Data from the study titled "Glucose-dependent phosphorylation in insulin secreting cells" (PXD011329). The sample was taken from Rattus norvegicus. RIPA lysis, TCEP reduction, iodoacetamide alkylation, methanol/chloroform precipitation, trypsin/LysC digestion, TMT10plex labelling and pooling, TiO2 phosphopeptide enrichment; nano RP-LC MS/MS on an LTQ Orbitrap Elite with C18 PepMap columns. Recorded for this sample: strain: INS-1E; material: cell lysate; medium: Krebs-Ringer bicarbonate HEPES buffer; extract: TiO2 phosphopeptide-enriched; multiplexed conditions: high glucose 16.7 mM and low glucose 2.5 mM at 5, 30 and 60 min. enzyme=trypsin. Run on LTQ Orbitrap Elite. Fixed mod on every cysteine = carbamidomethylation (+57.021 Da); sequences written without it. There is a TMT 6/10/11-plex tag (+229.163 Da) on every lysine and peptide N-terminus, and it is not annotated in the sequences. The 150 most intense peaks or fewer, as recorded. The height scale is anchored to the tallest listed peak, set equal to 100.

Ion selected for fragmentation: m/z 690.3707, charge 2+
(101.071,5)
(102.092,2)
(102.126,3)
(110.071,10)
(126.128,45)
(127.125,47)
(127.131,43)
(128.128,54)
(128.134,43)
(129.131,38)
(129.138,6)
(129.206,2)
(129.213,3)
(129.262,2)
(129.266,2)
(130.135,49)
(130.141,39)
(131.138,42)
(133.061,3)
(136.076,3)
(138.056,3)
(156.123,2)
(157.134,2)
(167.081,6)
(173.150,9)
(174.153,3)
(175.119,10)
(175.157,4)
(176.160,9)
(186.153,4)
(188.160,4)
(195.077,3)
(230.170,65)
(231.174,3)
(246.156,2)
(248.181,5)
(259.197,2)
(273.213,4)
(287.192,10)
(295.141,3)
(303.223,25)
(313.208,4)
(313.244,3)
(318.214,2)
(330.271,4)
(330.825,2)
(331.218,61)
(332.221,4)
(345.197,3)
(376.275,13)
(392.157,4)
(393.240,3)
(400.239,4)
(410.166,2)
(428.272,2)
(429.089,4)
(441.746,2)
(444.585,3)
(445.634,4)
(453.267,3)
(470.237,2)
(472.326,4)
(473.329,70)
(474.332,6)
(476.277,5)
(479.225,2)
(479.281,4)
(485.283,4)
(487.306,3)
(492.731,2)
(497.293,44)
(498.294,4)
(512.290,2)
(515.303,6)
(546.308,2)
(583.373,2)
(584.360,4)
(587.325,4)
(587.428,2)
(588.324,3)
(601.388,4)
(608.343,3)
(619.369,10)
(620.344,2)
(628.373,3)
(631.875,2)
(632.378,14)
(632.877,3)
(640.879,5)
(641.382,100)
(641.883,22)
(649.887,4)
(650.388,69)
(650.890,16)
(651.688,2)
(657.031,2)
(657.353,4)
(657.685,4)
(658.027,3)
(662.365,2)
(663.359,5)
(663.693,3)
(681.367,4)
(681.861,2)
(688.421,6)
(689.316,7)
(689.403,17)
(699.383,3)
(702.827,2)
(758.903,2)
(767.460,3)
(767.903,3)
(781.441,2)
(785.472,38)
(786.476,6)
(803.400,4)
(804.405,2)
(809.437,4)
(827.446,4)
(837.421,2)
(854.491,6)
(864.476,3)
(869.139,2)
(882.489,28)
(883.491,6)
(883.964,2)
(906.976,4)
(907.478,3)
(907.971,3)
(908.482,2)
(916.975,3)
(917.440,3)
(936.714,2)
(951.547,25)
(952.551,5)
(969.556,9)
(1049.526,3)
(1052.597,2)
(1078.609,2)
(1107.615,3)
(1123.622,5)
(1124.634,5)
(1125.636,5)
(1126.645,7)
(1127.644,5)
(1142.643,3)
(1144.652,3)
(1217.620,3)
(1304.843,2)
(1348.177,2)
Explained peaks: 641.382 prec-H3PO4^2+, 473.329 y2, 230.170 whole tag, 331.218 b1, 128.128 reporter ion, 130.135 reporter ion, 127.125 reporter ion, 126.128 reporter ion, 497.293 b3-H3PO4, 127.131 reporter ion, 128.134 reporter ion, 131.138 reporter ion, 130.141 reporter ion, 785.472 y5, 129.131 reporter ion, 951.547 y7-H3PO4, 303.223 a1, 641.883 prec-H3PO4^2+ iso1, 376.275 y1, 474.332 y2 iso1, 786.476 y5 iso1, 688.421 y4, 129.138 reporter ion, 854.491 y6-H3PO4, 476.277 y7-H3PO4^2+, 101.071 Imm-Q, 952.551 y7-H3PO4 iso1, 601.388 y3, 681.367 prec-H2O^2+, 809.437 b6-H3PO4, 332.221 b1 iso1, 498.294 b3-H3PO4 iso1, 584.360 y3-NH3, 767.460 y5-H2O, 231.174 whole tag iso1, 393.240 y5^2+, 1049.526 y7, 428.272 b2, 583.373 y3-H2O
Interpretation: TPS[+79.9663]PSQPK
Certainty: confident, 99%
Chemical formula: C52[13C]8H101N12[15N]2O20P
Theoretical neutral mass: 1378.7263 Da
Mass error: +0.4 ppm
Intensity explained: 65%
Backbone bonds with an ion: 7 of 7
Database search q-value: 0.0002
Organism: Rattus norvegicus
Order not shown by the fragments: none